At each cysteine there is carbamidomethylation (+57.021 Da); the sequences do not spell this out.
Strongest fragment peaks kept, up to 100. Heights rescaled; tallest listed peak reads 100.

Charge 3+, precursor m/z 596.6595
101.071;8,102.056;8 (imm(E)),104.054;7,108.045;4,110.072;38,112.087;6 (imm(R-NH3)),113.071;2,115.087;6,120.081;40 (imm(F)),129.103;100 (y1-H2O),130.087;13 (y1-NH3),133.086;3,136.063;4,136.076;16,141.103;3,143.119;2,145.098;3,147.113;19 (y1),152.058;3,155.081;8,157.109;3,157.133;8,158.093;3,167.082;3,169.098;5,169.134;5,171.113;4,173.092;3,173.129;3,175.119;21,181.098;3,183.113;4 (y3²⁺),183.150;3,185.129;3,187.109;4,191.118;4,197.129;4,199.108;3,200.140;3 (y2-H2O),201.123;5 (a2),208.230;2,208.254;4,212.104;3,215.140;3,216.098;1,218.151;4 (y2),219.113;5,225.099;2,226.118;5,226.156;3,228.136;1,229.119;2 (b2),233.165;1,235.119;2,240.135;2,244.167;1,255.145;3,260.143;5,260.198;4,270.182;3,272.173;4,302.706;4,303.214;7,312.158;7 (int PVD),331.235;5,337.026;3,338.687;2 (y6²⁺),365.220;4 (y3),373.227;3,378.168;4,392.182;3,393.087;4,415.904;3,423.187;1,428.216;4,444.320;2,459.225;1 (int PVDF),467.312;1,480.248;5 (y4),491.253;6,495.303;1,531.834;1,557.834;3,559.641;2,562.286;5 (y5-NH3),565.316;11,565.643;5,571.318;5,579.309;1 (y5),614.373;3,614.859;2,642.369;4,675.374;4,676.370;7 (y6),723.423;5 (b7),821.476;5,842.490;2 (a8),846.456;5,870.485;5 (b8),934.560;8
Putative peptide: LDARPGLFLEPVDFAK
ID confidence: 99%
Elemental formula: C84H130N20O23
Calculated mass: 1786.9618 Da
Matched intensity: 41%
Bonds covered: 9 of 15
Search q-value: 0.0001

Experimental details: This sample is of Neurospora crassa origin. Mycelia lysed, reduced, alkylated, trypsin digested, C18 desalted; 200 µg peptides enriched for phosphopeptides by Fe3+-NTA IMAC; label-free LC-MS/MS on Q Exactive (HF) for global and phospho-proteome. Protease: trypsin.